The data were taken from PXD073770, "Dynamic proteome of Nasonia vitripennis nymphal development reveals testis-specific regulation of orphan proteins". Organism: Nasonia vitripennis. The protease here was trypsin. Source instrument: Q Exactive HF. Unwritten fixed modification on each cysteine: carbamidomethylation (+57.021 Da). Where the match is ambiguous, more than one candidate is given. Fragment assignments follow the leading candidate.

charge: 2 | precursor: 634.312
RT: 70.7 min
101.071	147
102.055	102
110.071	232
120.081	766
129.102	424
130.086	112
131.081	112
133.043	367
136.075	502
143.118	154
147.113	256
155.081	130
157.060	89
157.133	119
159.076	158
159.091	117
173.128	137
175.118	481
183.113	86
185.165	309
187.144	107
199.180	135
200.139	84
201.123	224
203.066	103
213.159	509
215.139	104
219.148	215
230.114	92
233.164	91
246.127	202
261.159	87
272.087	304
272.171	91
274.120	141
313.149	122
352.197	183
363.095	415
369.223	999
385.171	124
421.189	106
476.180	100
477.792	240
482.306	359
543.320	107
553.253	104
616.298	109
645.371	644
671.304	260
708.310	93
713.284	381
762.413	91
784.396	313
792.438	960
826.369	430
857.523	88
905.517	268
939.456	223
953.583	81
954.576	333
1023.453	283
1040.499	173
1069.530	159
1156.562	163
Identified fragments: 175.118 (y1); 272.171 (y2); 369.223 (y3); 482.306 (y4); 645.371 (y5); 792.438 (y6); 905.517 (y7); 203.066 (b2); 363.095 (b3); 476.180 (b4); 352.197 (y3-NH3); 421.189 (internal-CLF); 120.081 (imm. F); 133.043 (imm. C(cam)); 136.075 (imm. Y)
Matches:
1. SDCLFYLPPR, probability 0.99
Modifications: only the fixed ones
Theoretical neutral mass: 1266.6067 Da
Bonds covered: 8 of 9
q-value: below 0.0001
Protein match: Uncharacterized protein (A0A7M7TCT7)
Taxon: Nasonia vitripennis